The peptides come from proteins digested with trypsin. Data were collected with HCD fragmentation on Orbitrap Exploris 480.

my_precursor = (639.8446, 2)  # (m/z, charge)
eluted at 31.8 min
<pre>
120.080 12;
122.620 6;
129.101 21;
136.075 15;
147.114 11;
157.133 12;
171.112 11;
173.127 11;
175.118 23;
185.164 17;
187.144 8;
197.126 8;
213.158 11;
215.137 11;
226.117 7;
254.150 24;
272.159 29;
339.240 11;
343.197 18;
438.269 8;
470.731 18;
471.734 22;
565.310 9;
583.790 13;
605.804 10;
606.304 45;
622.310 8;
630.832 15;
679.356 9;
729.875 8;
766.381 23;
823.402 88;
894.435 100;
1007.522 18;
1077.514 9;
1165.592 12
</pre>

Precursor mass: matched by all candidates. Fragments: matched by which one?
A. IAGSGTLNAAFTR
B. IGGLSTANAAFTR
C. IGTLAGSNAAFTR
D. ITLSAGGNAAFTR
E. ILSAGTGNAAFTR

Answer: C

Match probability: 0.99
Annotated peaks:
175.118 y1
565.310 y5
679.356 y6
766.381 y7
823.402 y8
894.435 y9
1007.522 y10
1165.592 y12
171.112 b2
272.159 b3
254.150 b3-H2O
438.269 b5-H2O
630.832 precursor-H2O 2+
187.144 internal TL-CO
197.126 internal TL-H2O
215.137 internal TL
343.197 internal GTLA
120.080 imm F